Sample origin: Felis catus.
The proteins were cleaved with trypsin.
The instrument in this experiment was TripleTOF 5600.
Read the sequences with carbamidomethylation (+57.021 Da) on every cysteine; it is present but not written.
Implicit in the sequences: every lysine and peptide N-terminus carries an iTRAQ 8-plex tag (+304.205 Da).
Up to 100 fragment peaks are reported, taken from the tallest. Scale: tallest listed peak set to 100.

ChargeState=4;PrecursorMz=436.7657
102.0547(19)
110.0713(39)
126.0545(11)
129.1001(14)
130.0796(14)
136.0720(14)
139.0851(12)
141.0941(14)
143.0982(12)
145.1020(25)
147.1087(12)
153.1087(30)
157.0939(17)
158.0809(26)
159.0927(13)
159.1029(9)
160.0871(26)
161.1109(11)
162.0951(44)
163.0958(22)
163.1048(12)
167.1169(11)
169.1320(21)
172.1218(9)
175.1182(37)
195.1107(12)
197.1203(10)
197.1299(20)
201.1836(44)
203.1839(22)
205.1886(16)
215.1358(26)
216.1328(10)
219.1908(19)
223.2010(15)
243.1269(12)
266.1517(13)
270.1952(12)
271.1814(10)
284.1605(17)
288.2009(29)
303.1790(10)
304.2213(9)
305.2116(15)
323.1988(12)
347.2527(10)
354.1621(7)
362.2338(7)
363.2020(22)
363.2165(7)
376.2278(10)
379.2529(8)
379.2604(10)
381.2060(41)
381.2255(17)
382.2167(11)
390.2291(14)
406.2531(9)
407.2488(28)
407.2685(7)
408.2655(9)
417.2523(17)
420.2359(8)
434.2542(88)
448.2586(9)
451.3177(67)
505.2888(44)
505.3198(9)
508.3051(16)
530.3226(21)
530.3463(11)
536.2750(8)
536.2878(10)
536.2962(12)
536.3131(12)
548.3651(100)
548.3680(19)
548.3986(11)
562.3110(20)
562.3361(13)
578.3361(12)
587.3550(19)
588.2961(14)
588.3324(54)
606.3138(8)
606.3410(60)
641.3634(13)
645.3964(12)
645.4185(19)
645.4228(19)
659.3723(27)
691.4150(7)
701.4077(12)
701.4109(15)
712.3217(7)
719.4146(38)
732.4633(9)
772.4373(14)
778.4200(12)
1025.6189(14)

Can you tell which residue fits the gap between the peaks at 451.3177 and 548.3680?
Difference 97.0503, in line with proline (P) (residue mass 97.0528).

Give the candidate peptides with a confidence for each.
EATLPPVSPPK
P(correct): 99%

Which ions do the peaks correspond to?
y1 = 451.3177 | y2 = 548.3680 | y3 = 645.4228 | y4 = 732.4633 | y7 = 1025.6189 | b1 = 434.2542 | b2 = 505.2888 | b3 = 606.3410 | b4 = 719.4146 | y5-H2O++ = 407.2685 | b3-H2O = 588.3324 | b4-H2O = 701.4109 | a1 = 406.2531 | a3 = 578.3361 | internal PVS-H2O = 266.1517 | internal PVS = 284.1605 | imm. E = 102.0547 | intact tag = 305.2116

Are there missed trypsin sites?
Missed cleavages: none.

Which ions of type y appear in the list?
y1, y2, y3, y4 and y7.